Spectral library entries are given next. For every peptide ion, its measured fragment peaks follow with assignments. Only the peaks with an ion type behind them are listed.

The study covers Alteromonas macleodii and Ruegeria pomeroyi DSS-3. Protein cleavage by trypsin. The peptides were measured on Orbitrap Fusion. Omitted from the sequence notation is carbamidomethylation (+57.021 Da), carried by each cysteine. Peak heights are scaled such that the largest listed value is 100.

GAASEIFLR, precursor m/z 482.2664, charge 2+
158.092 13 y1-NH3
159.076 19 int(AS)
175.119 64 y1
189.087 11 int(SE-CO)
199.071 9 int(SE-H2O)
200.103 23 b3
215.139 19 int(EI-CO)
217.082 21 int(SE)
225.123 6 int(EI-H2O)
233.164 12 int(IF-CO)
243.134 5 int(EI)
261.159 10 int(IF)
269.124 6 b4-H2O
270.108 13 int(ASE-H2O)
271.176 16 y2-NH3
287.133 6 b4
288.117 8 int(ASE)
288.203 56 y2
330.166 11 int(SEI)
435.271 59 y3
548.355 83 y4
677.397 56 y5
746.423 6 y6-H2O
764.429 100 y6
817.454 8 y7-H2O
835.466 57 y7
Assignment confidence: 0.99

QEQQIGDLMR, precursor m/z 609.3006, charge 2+
158.092 6 y1-NH3
171.113 6 int(IG)
175.119 38 y1
230.113 14 a2
240.098 45 b2-H2O
241.081 26 b2-NH3
257.124 13 int(QQ)
258.108 18 b2
286.139 10 int(IGD)
289.133 8 y2-NH3
306.159 10 y2
368.157 17 b3-H2O
369.139 36 b3-NH3
386.166 17 b3
419.243 54 y3
471.746 7 y8-H2O^2
496.214 11 b4-H2O
497.200 13 b4-NH3
534.269 10 y4
591.291 100 y5
600.292 35 p-H2O^2
704.375 47 y6
781.344 6 b7-H2O
814.428 6 y7-H2O
815.408 14 y7-NH3
832.434 26 y7
943.468 14 y8-NH3
960.493 30 y8
1089.537 6 y9
Assignment confidence: 0.99

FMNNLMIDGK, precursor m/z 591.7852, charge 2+
186.123 15 y2-H2O
200.139 5 int(NL-CO)
204.134 54 y2
217.136 8 int(LM-CO)
228.134 6 int(NL)
229.093 29 int(NN)
245.131 7 int(LM)
246.091 10 int(MN)
251.121 100 a2
279.116 17 b2
301.150 9 y3-H2O
319.161 57 y3
342.177 48 int(NNL)
359.173 7 int(NLM)
360.133 6 int(MNN)
393.159 5 b3
414.235 6 y4-H2O
432.245 39 y4
473.216 19 int(MNNL)
490.174 4 b4-NH3
563.285 43 y5
676.369 17 y6
790.413 14 y7
887.430 13 y8-NH3
904.455 47 y8
1018.472 5 y9-NH3
1035.501 11 y9
Assignment confidence: 0.99

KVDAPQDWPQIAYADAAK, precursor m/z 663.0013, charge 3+
159.091 100 Imm-W
198.124 16 int(PQ-CO)
201.123 14 y2-NH3
207.113 8 int(AY-CO)
218.150 13 y2
226.118 97 int(PQ)
235.106 8 int(AY)
242.149 9 int(QI)
258.108 8 int(ADA)
289.187 22 y3
329.145 6 int(ADAA)
339.202 18 int(PQI)
341.145 35 int(PQD)
343.197 9 b3
350.134 10 int(YAD)
386.241 11 a4
404.215 17 y4
410.239 8 int(PQIA)
412.182 9 int(DAPQ)
414.235 25 b4
421.171 10 int(AYAD)
475.251 22 y5
515.763 15 y10-NH3^2
524.277 26 y10^2
527.222 20 int(PQDW)
638.313 37 y6
709.350 72 y7
736.365 7 b7-H2O
754.372 68 b7
822.435 52 y8
912.454 8 a8
933.467 16 y9-NH3
940.451 43 b8
950.497 18 y9
1047.546 43 y10
1165.562 12 b10
Assignment confidence: 0.99